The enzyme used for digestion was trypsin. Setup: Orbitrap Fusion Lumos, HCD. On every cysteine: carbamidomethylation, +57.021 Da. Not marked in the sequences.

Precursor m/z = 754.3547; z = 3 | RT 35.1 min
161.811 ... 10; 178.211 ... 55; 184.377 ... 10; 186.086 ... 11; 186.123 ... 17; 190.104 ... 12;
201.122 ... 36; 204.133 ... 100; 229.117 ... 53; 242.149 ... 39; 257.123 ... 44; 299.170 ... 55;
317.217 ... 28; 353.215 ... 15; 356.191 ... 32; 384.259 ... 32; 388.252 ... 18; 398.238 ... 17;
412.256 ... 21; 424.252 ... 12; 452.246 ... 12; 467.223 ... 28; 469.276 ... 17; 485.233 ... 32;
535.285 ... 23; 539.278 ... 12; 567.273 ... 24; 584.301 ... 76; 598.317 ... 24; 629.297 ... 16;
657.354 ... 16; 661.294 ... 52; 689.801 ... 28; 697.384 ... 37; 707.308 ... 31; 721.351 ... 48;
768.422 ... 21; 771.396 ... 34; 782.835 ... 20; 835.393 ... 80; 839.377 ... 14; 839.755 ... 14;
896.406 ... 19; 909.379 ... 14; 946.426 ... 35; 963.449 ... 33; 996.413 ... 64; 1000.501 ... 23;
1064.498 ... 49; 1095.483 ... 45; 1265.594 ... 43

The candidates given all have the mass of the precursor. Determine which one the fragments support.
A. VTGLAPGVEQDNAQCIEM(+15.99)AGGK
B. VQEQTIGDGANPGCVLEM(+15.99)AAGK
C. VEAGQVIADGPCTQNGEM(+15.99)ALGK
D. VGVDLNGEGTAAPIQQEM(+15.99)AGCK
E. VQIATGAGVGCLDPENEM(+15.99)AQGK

Choose C, VEAGQVIADGPCTQNGEM(+15.99)ALGK.

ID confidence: 99%
Ion assignments:
m/z 204.133: y2
m/z 317.217: y3
m/z 388.252: y4
m/z 535.285: y5
m/z 721.351: y7
m/z 835.393: y8
m/z 963.449: y9
m/z 1064.498: y10
m/z 661.294: y12²⁺
m/z 689.801: y13²⁺
m/z 782.835: y15²⁺
m/z 839.377: y16²⁺
m/z 229.117: b2
m/z 485.233: b5
m/z 584.301: b6
m/z 697.384: b7
m/z 768.422: b8
m/z 186.123: y2-H2O
m/z 657.354: y7-CH4SO
m/z 771.396: y8-CH4SO
m/z 946.426: y9-NH3
m/z 1000.501: y10-CH4SO
m/z 629.297: y12-CH4SO²⁺
m/z 467.223: b5-H2O
m/z 567.273: b6-NH3
m/z 201.122: a2
m/z 186.086: internal GQ
m/z 242.149: internal ALG
m/z 257.123: internal AGQ
m/z 356.191: internal AGQV
m/z 398.238: internal GQVI
m/z 412.256: internal QVIA